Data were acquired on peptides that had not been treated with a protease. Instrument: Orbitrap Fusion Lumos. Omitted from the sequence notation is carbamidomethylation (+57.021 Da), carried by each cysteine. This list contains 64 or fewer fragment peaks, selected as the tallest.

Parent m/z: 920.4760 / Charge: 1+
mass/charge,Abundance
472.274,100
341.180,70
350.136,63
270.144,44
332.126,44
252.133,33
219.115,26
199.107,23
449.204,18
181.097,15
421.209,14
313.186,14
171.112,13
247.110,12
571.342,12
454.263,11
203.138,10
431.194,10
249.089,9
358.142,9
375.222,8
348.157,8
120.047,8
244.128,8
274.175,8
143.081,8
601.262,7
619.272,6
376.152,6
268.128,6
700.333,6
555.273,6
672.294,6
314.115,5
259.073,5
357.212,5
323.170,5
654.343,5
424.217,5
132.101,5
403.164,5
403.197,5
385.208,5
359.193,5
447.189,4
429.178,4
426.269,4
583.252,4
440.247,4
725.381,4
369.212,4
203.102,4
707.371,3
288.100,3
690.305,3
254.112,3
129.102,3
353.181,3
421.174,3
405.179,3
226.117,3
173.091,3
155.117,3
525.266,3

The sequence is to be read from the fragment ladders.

Neutral precursor mass: 919.469 Da, from m/z 920.4760 at charge 1+.

Take water plus a proton (19.018) as the start and read the y series from the C-terminus:
y1 132.101: +113.083 = L/I
y2 203.138: +71.037 = A
y3 274.175: +71.037 = A
y4 375.222: +101.047 = T
y5 472.274: +97.052 = P
y6 571.342: +99.068 = V
MH+ exceeds the last y ion by 349.13, corresponding to a gap that could be W + Y

In the b series, reading runs from the N-terminus and begins at a proton (1.007):
b2 203.102: +202.095 = a gap that could be A + M, or T + T
b3 350.136: +147.034 = M(+15.99)
b4 449.204: +99.068 = V

These singly charged ions give only part of the sequence: [202.095]M(ox)VPTAAL. Each L may be isoleucine.

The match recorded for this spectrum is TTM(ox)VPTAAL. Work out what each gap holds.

The gap of 202.095 is TT, calculated 202.095.
The peptide's calculated mass is 919.468 Da.

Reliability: 99%
Assigned peaks: 132.101 (y1), 203.138 (y2), 274.175 (y3), 375.222 (y4), 472.274 (y5), 571.342 (y6), 203.102 (b2), 350.136 (b3), 449.204 (b4), 357.212 (y4-18), 454.263 (y5-18), 385.208 (b4-64), 431.194 (b4-18), 654.343 (b7-64), 700.333 (b7-18), 725.381 (b8-64), 421.209 (a4), 226.117 (int. TAA-18), 244.128 (int. TAA), 252.133 (int. PTA-18), 270.144 (int. PTA), 341.180 (int. PTAA), 348.157 (int. TM(ox)V), 369.212 (int. VPTA)